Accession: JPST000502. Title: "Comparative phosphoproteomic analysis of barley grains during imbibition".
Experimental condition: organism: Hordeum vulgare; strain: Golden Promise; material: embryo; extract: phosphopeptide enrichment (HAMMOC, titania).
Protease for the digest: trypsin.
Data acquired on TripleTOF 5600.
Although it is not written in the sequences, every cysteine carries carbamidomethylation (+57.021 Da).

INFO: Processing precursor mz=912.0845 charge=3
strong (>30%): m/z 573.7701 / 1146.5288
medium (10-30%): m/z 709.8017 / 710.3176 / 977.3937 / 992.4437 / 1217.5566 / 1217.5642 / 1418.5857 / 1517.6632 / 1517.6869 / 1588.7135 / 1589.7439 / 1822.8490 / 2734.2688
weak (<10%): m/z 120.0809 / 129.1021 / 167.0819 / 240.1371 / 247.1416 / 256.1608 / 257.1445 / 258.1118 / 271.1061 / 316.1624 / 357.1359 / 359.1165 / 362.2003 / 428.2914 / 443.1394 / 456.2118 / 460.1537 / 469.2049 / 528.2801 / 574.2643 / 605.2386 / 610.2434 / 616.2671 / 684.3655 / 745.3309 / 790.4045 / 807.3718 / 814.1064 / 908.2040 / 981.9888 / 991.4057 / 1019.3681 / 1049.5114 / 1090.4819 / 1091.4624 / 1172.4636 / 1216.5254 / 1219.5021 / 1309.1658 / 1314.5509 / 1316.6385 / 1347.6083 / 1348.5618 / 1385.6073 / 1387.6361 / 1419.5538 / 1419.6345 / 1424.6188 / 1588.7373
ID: FVDENDQELEQAVAPGSDVVDDASGK (good)
Chemical formula: C114H176N30O48
Explained intensity: 50%
Observed mass: 2733.232 Da
Peak assignments:
* 120.08 = F immonium
* 129.10 = y1-H2O
* 247.14 = b2
* 362.20 = y4
* 456.21 = internal-PGSDV
* 573.77 = y12 2+
* 790.40 = y8
* 977.39 = b8
* 992.44 = y10
* 1090.48 = b9
* 1146.53 = y12
* 1217.56 = y13
* 1219.50 = b10
* 1316.64 = y14
* 1418.59 = b12
* 1517.69 = b13
* 1588.71 = b14